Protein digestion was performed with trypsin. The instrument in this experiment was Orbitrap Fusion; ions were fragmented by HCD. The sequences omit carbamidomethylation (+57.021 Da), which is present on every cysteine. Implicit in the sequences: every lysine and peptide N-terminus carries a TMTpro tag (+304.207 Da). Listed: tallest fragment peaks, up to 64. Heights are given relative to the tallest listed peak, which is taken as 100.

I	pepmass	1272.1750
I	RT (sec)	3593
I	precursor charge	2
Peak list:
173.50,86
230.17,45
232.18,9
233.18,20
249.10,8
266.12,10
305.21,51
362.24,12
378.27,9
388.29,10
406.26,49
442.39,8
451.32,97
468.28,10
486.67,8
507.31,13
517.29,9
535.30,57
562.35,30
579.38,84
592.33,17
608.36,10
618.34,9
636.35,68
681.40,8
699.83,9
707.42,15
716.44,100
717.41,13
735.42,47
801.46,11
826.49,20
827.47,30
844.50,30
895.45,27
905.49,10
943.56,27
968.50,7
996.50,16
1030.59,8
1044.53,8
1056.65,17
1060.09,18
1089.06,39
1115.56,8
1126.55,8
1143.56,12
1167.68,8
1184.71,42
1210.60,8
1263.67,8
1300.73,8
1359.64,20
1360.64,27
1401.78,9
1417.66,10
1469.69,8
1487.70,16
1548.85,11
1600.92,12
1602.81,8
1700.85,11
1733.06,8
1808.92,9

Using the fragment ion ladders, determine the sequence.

For the precursor at m/z 1272.1750 in charge state 2+, the neutral mass is 2542.335 Da.

y series (read from the C-terminus; start 19.018, water plus a proton):
y1 451.32: +432.30 = K(+304.21)
y2 579.38: +128.06 = Q
y3 716.44: +137.06 = H
y4 844.50: +128.06 = Q
y5 943.56: +99.06 = V
y6 1056.65: +113.09 = L/I
y(n) 1184.71: +128.06 = perhaps Q, or A + G (order unknown)
y(n) 1808.92: +624.21 = a gap (residues unknown)
Difference between MH+ and the last y ion: 734.42 = a gap (residues unknown)

The b ions, taken from the N-terminus, build up from a proton (1.007):
b1 406.26: +405.25 = T with the terminal +304.21
b2 535.30: +129.04 = E
b3 636.35: +101.05 = T
b4 735.42: +99.07 = V
b5 895.45: +160.03 = C(+57.02)
b6 996.50: +101.05 = T
b7 1143.56: +147.06 = F
b9 1359.64: +216.08 = perhaps D + T, or E + S (order unknown)
b(n) 1487.70: +128.06 = perhaps Q, or A + G (order unknown)

Putting the steps together: TETVCTF[216.08][128.06]LVQHQK. This is not a full sequence. L = Leu or Ile.

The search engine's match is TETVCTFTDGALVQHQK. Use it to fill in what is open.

TD accounts for the 216.08 gap (calc. 216.075).
GA accounts for the 128.06 gap (calc. 128.059).
The whole peptide comes to 2542.335 Da, against 2542.335 measured.

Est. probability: 99%
Fragment matches: 716.44 (y3) | 451.32 (y1) | 579.38 (y2) | 636.35 (b3) | 535.30 (b2) | 305.21 (whole tag) | 406.26 (b1) | 735.42 (b4) | 1184.71 (y8) | 827.47 (y4-NH3) | 844.50 (y4) | 562.35 (y2-NH3) | 895.45 (b5) | 943.56 (y5) | 1360.64 (b9 isotope) | 826.49 (y4-H2O) | 1359.64 (b9) | 1056.65 (y6) | 1487.70 (b11) | 996.50 (b6) | 707.42 (a4) | 717.41 (b4-H2O) | 507.31 (a2) | 1143.56 (b7) | 608.36 (a3) | 266.12 (int QH) | 378.27 (a1) | 618.34 (b3-H2O) | 517.29 (b2-H2O) | 1808.92 (y13) | 1263.67 (p-NH3++) | 1469.69 (b11-H2O) | 1167.68 (y8-NH3) | 1115.56 (a7) | 968.50 (a6)